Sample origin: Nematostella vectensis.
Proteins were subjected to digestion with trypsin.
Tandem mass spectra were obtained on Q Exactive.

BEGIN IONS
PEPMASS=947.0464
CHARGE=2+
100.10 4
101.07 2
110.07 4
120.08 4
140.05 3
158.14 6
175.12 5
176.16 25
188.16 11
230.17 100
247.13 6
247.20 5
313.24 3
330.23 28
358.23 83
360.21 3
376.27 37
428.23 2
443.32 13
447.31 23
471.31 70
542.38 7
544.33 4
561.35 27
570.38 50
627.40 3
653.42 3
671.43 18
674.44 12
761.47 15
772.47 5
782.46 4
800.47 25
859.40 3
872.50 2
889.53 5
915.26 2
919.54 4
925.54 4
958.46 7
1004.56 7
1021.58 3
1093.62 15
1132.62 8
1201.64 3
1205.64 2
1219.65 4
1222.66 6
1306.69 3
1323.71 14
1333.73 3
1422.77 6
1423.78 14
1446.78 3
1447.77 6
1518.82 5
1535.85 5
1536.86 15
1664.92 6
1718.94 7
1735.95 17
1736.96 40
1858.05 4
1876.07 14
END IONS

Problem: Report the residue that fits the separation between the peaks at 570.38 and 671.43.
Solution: The gap is 101.05, which matches threonine (T), residue mass 101.05.

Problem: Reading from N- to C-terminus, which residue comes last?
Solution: K (lysine).

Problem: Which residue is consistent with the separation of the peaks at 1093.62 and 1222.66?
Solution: The gap amounts to 129.04; the matching residue is glutamate (E) at residue mass 129.04.

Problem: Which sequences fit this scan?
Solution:
* [TMT6plex]-QLVTEFGQSLNAK[TMT6plex] (firm, 99%)

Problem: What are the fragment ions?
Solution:
whole tag 230.17
b1 358.23
b2 471.31
b3 570.38
y1 376.27
a1 330.23
y3 561.35
b5 800.47
y2 447.31
b4 671.43
y5 761.47
y8 1093.62
y10 1323.71
a2 443.32
y4 674.44
b8 1132.62
a3 542.38
b7 1004.56
y9 1222.66
y11 1422.77
y12-NH3 1518.82
a5 772.47
y12 1535.85
y6 889.53
imm. F 120.08
b5-H2O 782.46
b9 1219.65
y3-NH3 544.33
b4-H2O 653.42
y10-NH3 1306.69
b9-H2O 1201.64
b11 1446.78
y6-NH3 872.50
y9-NH3 1205.64
imm. Q 101.07

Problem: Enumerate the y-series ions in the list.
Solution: y1, y2, y3, y4, y5, y6, y8, y9, y10, y11 and y12.

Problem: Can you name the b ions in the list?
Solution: b1, b2, b3, b4, b5, b7, b8, b9 and b11.

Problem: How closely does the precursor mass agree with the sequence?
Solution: The calculated value is m/z 947.0459, and the resulting error is +0.5 ppm.